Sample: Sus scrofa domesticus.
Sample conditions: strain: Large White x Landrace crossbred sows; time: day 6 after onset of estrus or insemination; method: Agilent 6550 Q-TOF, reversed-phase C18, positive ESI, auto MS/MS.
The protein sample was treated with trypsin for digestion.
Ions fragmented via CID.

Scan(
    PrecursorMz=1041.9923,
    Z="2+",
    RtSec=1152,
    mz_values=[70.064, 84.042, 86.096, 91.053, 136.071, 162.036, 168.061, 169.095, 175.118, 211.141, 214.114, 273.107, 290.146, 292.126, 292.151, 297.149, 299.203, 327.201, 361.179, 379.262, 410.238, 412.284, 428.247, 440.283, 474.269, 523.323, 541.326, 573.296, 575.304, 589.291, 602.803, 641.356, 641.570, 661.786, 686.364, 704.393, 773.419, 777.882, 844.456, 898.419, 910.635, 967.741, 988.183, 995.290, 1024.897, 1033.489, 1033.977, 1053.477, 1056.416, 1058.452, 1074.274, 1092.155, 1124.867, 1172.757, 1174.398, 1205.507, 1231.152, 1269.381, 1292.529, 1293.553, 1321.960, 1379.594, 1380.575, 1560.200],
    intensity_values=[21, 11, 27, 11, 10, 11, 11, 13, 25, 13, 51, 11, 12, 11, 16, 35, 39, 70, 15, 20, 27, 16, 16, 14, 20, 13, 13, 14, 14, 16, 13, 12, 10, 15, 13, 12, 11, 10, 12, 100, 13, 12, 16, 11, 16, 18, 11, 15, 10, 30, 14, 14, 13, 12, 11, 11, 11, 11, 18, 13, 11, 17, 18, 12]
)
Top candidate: AAALLTYSSFC[Carbamidomethyl]PPDDLADR
Estimated confidence: secure
Formula: C91H139N23O31S; Monoisotopic mass: 2081.9728 Da; Precursor error: -1.3 ppm; Explained intensity: 45%; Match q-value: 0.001; Measured neutral mass: 2081.970 Da
Assignments: 175.118 = y1, 290.146 = y2, 361.179 = y3, 474.269 = y4, 589.291 = y5, 898.419 = y8, 1058.452 = y9, 1205.507 = y10, 1292.529 = y11, 1379.594 = y12, 214.114 = b3, 327.201 = b4, 440.283 = b5, 541.326 = b6, 704.393 = b7, 523.323 = b6-H2O, 773.419 = b8-H2O, 1033.489 = precursor-NH3++, 70.064 = imm P, 86.096 = imm L/I